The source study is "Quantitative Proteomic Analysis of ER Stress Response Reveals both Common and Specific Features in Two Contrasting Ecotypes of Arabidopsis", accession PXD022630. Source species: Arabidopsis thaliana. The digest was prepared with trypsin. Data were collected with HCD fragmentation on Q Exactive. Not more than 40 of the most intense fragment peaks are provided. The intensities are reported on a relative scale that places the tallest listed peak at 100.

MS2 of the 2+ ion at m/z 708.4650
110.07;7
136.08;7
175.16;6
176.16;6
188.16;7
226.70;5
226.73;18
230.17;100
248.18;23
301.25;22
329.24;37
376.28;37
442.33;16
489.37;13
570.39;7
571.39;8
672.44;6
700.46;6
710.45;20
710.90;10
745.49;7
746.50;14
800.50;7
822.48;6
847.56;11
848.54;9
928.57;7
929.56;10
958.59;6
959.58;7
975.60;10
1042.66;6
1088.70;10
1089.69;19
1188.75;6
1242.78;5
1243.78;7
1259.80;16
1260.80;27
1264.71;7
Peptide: (+229.16)-VIQTGAQLK(+229.16) - 0.99
Modifications: a TMT 6/10/11-plex tag on the N-terminus and a TMT 6/10/11-plex tag on K9 | Molecular formula: C58[13C]8H116N14[15N]2O17 | Monoisotopic mass: 1414.8913 Da | Share of listed intensity explained: 46% | Cleavages seen: 6 of 8 | Neutral mass: 1414.915 Da
Annotation:
m/z 376.28: y(1) +K(+229.16)
m/z 489.37: y(2) +L
m/z 745.49: y(5) +GAQ
m/z 329.24: b(1) +(+229.16)-V
m/z 442.33: b(2) +I
m/z 570.39: b(3) +Q
m/z 710.45: b(5)-H2O
m/z 301.25: a(1)
m/z 230.17: tag ion